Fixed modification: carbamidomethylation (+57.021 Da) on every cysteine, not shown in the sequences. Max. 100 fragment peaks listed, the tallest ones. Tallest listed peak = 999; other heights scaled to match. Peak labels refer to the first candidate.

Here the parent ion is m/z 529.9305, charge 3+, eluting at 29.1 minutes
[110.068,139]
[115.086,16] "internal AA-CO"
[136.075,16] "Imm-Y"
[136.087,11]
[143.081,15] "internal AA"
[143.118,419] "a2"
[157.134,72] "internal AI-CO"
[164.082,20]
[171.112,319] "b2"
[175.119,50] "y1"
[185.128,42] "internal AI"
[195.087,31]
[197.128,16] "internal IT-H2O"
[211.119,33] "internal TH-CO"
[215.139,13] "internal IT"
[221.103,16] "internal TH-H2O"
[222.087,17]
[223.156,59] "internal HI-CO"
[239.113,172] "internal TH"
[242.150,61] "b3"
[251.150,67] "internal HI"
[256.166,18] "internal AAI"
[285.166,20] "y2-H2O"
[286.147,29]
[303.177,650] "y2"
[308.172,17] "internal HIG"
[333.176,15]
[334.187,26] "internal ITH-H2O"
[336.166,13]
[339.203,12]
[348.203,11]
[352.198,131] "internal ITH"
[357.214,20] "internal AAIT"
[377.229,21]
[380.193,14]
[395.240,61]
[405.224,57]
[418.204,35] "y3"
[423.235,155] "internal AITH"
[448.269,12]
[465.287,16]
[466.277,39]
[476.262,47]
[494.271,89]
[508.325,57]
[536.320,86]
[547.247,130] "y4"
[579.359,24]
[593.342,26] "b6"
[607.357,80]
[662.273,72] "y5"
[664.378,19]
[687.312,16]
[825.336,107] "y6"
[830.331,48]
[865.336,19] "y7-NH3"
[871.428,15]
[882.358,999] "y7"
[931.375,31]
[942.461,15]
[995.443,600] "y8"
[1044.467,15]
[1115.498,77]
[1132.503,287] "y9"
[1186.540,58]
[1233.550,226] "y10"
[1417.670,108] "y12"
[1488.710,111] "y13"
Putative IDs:
  VAAITHIGYDEDQR (0.99)
Formula: C68H106N20O24; Calculated monoisotopic mass: 1586.7689 Da; Error: +0.5 ppm; Bonds covered: 13 of 13; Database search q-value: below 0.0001; Neutral mass: 1586.770 Da; Order not fixed by the main ion series: none

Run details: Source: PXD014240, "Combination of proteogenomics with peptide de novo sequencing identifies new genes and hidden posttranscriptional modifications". Sample from Sordaria macrospora. Recorded for this sample: strain: R19027 (wild type); genotype: wild type; genome: PRJNA391581; material: mycelium; time: 7 days; medium: BMM liquid medium; method: trypsin digestion, pH 8. Peptides were produced with trypsin as the protease.